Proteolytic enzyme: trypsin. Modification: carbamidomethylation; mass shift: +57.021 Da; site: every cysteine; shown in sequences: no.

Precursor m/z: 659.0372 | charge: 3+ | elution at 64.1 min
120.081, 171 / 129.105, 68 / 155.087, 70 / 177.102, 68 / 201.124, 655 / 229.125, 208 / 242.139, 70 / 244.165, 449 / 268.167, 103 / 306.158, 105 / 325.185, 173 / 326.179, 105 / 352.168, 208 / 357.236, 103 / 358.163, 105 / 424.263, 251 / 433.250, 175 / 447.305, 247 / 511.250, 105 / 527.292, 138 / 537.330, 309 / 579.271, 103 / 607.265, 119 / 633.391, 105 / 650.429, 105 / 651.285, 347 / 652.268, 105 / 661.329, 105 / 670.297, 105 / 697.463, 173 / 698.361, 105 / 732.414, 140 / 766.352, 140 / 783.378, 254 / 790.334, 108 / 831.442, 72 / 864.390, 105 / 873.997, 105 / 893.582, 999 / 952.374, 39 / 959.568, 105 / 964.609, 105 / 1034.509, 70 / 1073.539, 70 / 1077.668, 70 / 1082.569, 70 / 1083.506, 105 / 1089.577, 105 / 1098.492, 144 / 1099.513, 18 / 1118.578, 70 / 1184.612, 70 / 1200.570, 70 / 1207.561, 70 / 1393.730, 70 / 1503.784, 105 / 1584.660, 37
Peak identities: 244.17 y2 | 357.24 y3 | 697.46 y6 | 893.58 y8 | 447.31 y8(2+) | 964.61 y9 | 1077.67 y10 | 874.00 y16(2+) | 229.13 b2 | 326.18 b3 | 1082.57 b10 | 129.11 y1-H2O | 201.12 a2 | 268.17 int APV | 325.19 int PLN | 650.43 int PVQVII | 670.30 int PLNQGC
Peptide call: DIPLNQGCLAPVQVIIPK 0.90
Chemical formula: C89H151N23O25S | Explained intensity: 45% | Cleavages seen: 8 of 17 | Precursor neutral mass: 1974.090 Da | Residues the ladder does not order: D1-I2, L4-C8, P11-V12, Q13-I15, P17-K18
Further peaks fit a co-eluting peptide: GFFVQPTVFSNVTDEMR, 3+, precursor 658.65. Ions: 306.16 y2 | 352.17 b3 | 651.29 y5 | 864.39 y7 | 1098.49 y9